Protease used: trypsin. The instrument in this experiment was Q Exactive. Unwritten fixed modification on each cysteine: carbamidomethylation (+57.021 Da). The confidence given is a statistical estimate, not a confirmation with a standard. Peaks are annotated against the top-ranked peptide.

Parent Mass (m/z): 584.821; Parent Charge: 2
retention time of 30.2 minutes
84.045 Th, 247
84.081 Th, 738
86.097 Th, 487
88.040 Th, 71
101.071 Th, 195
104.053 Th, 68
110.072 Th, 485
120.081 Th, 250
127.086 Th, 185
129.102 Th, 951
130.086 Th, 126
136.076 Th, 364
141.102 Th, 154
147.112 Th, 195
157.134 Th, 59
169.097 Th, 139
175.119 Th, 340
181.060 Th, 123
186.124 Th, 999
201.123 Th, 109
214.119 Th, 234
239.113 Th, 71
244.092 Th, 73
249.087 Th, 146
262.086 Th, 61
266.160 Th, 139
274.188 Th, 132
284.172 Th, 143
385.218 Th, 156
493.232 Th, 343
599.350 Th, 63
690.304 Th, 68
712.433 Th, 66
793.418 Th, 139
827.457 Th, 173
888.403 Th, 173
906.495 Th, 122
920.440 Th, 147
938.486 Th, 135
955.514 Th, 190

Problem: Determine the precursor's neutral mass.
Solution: Mass (neutral) 1167.627 Da, computed as (m/z − 1.00728) × 2.

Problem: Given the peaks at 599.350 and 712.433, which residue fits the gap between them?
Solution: The interval measures 113.083 and matches leucine or isoleucine (L/I), residue mass 113.084.

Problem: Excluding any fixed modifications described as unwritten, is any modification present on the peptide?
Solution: No, there is none to report.

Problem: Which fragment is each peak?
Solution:
- a2, 186.12
- y1-H2O, 129.10
- immonium K-NH3, 84.08
- immonium L/I, 86.10
- immonium H, 110.07
- immonium Q-NH3, 84.05
- b2, 214.12
- y1, 147.11
- immonium Q, 101.07
- y8, 955.51
- y7, 827.46
- y3, 385.22
- y2, 284.17
- y2-H2O, 266.16
- y8-NH3, 938.49
- y1-NH3, 130.09
- immonium D, 88.04
- y6, 712.43
- y5, 599.35

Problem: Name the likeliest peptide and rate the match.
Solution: NVQDLTITHK (0.99)

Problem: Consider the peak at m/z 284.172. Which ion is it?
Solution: The peak at m/z 284.172 is the ion y2, which here means the last 2 residues (HK), charge 1+.